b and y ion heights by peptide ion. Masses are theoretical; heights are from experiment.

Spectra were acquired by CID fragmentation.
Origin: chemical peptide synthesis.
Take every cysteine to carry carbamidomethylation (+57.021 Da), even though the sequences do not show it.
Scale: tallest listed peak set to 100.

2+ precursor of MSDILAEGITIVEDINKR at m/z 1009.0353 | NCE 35
[334.107 4] b3|[417.257 3] y3|[447.191 2] b4|[530.341 15] y4|[544.309 2] y9²⁺|
[560.275 6] b5|[600.851 5] y10²⁺|[629.362 11] y11²⁺|[631.312 4] b6|[645.368 17] y5|
[693.883 5] y12²⁺|[729.402 14] y13²⁺|[760.355 12] b7|[774.410 19] y6|[785.944 15] y14²⁺|
[817.376 9] b8|[842.486 30] y15²⁺|[873.479 100] y7|[899.999 3] y16²⁺|[921.979 12] b17²⁺|
[930.460 15] b9|[943.515 11] y17²⁺|[986.563 96] y8|[1031.508 1] b10|[1087.611 44] y9|
[1144.592 5] b11|[1200.695 10] y10|[1243.660 1] b12|[1257.716 47] y11|[1372.703 3] b13|
[1386.759 27] y12|[1457.796 22] y13|[1487.730 2] b14|[1570.880 10] y14|[1600.814 2] b15|
[1842.952 3] b17

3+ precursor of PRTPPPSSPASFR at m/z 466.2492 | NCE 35
[175.119 2] y1|[205.113 8] y3²⁺|[226.634 2] b4²⁺|[254.161 2] b2|[275.161 17] b5²⁺|
[289.158 100] y5²⁺|[322.187 3] y2|[323.687 24] b6²⁺|[332.674 32] y6²⁺|[355.209 4] b3|
[367.203 14] b7²⁺|[409.219 18] y3|[410.719 39] b8²⁺|[424.717 4] y8²⁺|[452.262 11] b4|
[473.243 2] y9²⁺|[480.257 15] y4|[494.764 4] b10²⁺|[521.769 7] y10²⁺|[538.280 2] b11²⁺|
[549.314 6] b5|[572.293 2] y11²⁺|[577.309 81] y5|[611.814 1] b12²⁺|[650.344 3] y12²⁺|
[664.341 13] y6|[733.399 11] b7|[751.373 11] y7|[820.431 21] b8|[848.426 5] y8

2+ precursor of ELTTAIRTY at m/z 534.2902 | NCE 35
[182.081 9] y1|[243.134 9] b2|[283.129 20] y2|[344.182 4] b3|[362.703 3] y6²⁺|
[393.229 2] b7²⁺|[413.227 10] y7²⁺|[439.230 97] y3|[443.753 6] b8²⁺|[445.229 2] b4|
[469.769 3] y8²⁺|[516.266 100] b5|[552.314 83] y4|[623.351 35] y5|[629.350 9] b6|
[724.399 24] y6|[785.452 12] b7|[825.446 29] y7|[886.499 9] b8

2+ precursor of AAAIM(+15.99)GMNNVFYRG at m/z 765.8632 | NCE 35
[232.140 7] y2|[327.203 5] b4|[395.204 29] y3|[474.238 14] b5|[531.260 5] b6|
[542.272 100] y4|[602.766 21] y10²⁺|[641.341 17] y5|[659.308 38] y11²⁺|[662.300 17] b7|
[694.826 29] y12²⁺|[728.347 57] b13²⁺|[730.345 10] y13²⁺|[755.383 10] y6|[776.343 5] b8|
[869.426 36] y7|[890.386 10] b9|[989.454 57] b10|[1000.467 12] y8|[1057.488 67] y9|
[1136.523 21] b11|[1204.524 48] y10|[1299.586 19] b12

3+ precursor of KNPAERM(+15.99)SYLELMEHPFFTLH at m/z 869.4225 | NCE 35
[269.161 2] y2|[370.208 2] y3|[381.203 2] y6²⁺|[449.732 2] y7²⁺|[514.253 2] y8²⁺|
[517.277 4] y4|[540.278 2] b5|[547.258 2] b9²⁺|[579.774 2] y9²⁺|[603.800 4] b10²⁺|
[636.316 6] y10²⁺|[664.345 4] y5|[668.322 8] b11²⁺|[696.379 5] b6|[700.837 2] y11²⁺|
[724.864 9] b12²⁺|[757.379 1] y12²⁺|[761.398 28] y6|[790.384 13] b13²⁺|[838.911 7] y13²⁺|
[843.414 7] b7|[854.905 19] b14²⁺|[882.427 26] y14²⁺|[898.457 9] y7|[923.435 34] b15²⁺|
[930.446 2] b8|[955.944 4] y15²⁺|[971.961 2] b16²⁺|[1027.500 9] y8|[1033.995 2] y16²⁺|
[1045.495 8] b17²⁺|[1093.510 4] b9|[1098.516 5] y17²⁺|[1119.030 13] b18²⁺|[1134.035 2] y18²⁺|
[1158.540 11] y9|[1169.553 15] b19²⁺|[1182.561 21] y19²⁺|[1206.594 4] b10|[1226.095 100] b20²⁺|
[1239.583 8] y20²⁺|[1271.624 5] y10|[1335.636 4] b11|[1400.667 1] y11|[1448.720 1] b12|
[1708.803 2] b14

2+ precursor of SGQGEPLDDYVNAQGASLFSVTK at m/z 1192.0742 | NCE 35
[347.229 1] y3|[434.261 11] y4|[459.183 8] b5|[581.329 13] y5|[669.320 6] b7|
[694.413 9] y6|[781.445 26] y7|[784.347 9] b8|[800.404 2] y15²⁺|[852.483 9] y8|
[899.374 8] b9|[909.504 59] y9|[962.986 100] y18²⁺|[1027.507 5] y19²⁺|[1037.563 29] y10|
[1056.018 6] y20²⁺|[1062.438 9] b10|[1108.600 35] y11|[1120.047 3] y21²⁺|[1148.558 4] y22²⁺|
[1161.506 30] b11|[1222.643 86] y12|[1275.549 9] b12|[1321.711 30] y13|[1346.586 12] b13|
[1474.645 16] b14|[1484.774 26] y14|[1531.666 3] b15|[1599.801 24] y15|[1602.703 10] b16|
[1689.735 3] b17|[1714.828 21] y16|[1802.819 2] b18|[1827.912 1] y17|[1924.965 50] y18|
[1949.888 6] b19

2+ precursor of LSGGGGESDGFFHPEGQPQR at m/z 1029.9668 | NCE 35
[400.230 8] y3|[528.289 1] y4|[558.252 3] b7|[585.310 17] y5|[650.315 3] y11²⁺|
[714.353 2] y6|[751.345 4] y13²⁺|[760.311 11] b9|[811.406 100] y7|[830.355 2] b17²⁺|
[844.377 3] y15²⁺|[872.887 2] y16²⁺|[901.398 4] y17²⁺|[929.909 10] y18²⁺|[948.465 31] y8|
[964.401 3] b11|[973.425 5] y19²⁺|[1095.533 13] y9|[1111.469 4] b12|[1242.601 3] y10|
[1248.528 64] b13|[1299.623 42] y11|[1345.581 1] b14|[1414.650 4] y12|[1474.623 8] b15|
[1501.682 7] y13|[1531.645 3] b16|[1659.703 9] b17|[1884.815 2] b19